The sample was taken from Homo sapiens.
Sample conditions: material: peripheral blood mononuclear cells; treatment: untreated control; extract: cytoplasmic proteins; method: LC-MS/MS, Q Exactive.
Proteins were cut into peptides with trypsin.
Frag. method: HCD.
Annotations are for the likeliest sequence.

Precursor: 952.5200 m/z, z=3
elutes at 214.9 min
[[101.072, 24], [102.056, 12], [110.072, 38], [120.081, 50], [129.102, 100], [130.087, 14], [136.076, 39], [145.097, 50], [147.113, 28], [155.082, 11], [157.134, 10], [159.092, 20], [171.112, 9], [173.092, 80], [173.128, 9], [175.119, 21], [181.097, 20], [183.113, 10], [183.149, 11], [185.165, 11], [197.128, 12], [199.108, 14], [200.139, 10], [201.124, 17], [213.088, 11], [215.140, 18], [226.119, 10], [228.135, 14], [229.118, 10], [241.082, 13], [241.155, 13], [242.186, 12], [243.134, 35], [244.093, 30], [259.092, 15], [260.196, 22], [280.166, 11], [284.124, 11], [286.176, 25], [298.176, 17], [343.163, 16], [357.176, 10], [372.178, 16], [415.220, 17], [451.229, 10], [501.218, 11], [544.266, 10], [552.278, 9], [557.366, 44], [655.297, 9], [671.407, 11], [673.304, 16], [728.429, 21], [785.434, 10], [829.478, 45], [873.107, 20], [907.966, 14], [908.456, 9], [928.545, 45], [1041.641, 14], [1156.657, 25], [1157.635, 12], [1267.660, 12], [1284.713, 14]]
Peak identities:
147.113 y1
260.196 y2
557.366 y5
671.407 y6
728.429 y7
829.478 y8
928.545 y9
1156.657 y11
1284.713 y12
173.092 b2
286.176 b3
415.220 b4
544.266 b5
673.304 b6
129.102 y1-H2O
130.087 y1-NH3
242.186 y2-H2O
155.082 b2-H2O
655.297 b6-H2O
145.097 a2
280.166 internal PTV-H2O
298.176 internal PTV
343.163 internal VDQ
357.176 internal QDI
372.178 internal LEE
501.218 internal LEEE
101.072 imm Q
102.056 imm E
Best hit: TALEEEIKSKVDQVQDIVTGNPTVIK isolated at M+1 (0.90)
Mods: none
Elemental formula: C124H212N32O44
Share of listed intensity explained: 55%
Bond coverage: 14 of 25
Source protein: Ras GTPase-activating-like protein IQGAP2 (IQGAP2, Q13576)
Protein's organism: Homo sapiens
Residues the ladder does not order: T1-A2, I7-V14, D16-I17, P22-V24